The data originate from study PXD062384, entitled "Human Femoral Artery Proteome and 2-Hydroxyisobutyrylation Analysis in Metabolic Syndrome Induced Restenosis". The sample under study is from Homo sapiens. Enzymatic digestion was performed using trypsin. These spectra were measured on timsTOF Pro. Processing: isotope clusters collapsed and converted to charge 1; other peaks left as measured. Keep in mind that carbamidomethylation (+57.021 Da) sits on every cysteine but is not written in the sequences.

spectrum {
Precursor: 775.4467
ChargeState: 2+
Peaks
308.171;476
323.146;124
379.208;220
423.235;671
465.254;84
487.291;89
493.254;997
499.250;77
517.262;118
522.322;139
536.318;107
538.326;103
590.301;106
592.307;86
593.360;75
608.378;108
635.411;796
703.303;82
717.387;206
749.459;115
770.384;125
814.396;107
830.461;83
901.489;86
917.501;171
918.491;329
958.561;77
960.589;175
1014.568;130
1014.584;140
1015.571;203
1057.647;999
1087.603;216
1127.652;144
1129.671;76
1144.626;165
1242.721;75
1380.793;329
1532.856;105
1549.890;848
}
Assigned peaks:
- 423.235: y4
- 536.318: y5
- 960.589: y9
- 1057.647: y10
- 1242.721: y12
- 308.171: b3
- 379.208: b4
- 493.254: b5
- 590.301: b6
- 901.489: b9
- 1014.568: b10
- 1127.652: b11
- 770.384: b8-18
- 465.254: a5
- 1549.890: p
- 323.146: int(HAN)
- 635.411: int(PPTLLL)
Putative peptide: AVHANPPTLLLPVAH (firm)
Chemical formula: C72H116N20O18
Theoretical neutral mass: 1548.8776 Da
Precursor error: +0.8 ppm
Matched intensity: 66%
Bond coverage: 7 of 14
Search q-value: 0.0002
Source protein: Mannosyl-oligosaccharide glucosidase (MOGS, Q13724)
Residues: 507-521
Observed mass: 1548.879 Da
Order not shown by the fragments: A1-H3, P7-L9, P12-H15